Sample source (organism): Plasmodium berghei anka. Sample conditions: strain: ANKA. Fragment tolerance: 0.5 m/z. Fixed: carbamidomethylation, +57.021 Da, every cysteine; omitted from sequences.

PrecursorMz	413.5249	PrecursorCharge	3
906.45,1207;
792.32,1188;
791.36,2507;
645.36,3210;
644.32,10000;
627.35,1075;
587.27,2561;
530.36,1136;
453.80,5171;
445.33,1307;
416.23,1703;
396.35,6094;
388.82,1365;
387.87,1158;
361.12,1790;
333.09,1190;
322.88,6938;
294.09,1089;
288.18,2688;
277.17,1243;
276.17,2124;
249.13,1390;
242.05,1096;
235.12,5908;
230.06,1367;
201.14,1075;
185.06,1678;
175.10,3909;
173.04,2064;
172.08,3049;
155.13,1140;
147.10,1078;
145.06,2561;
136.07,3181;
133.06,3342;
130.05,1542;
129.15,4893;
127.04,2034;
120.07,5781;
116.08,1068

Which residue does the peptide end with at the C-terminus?
Arginine [R].

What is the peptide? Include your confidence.
DGCDFGGNKLR (prob. 99%)

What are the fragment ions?
m/z 644.32: y6
m/z 322.88: y6(2+)
m/z 396.35: y7(2+)
m/z 120.07: F immonium
m/z 453.80: y8(2+)
m/z 175.10: y1
m/z 645.36: y6 13C
m/z 288.18: y2
m/z 145.06: a2 or y2(2+)
m/z 587.27: y5
m/z 791.36: y7
m/z 416.23: y3
m/z 906.45: y8
m/z 333.09: b3
m/z 792.32: y7 13C
m/z 530.36: y4
m/z 294.09: y5(2+)
m/z 627.35: y6-NH3

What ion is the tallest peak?
Ion y6 is the peak at m/z 644.32: the last 6 residues (GGNKLR), charge 1+.

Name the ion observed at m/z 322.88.
For m/z 322.88, the assignment is y6(2+): the last 6 residues (GGNKLR), charge 2+.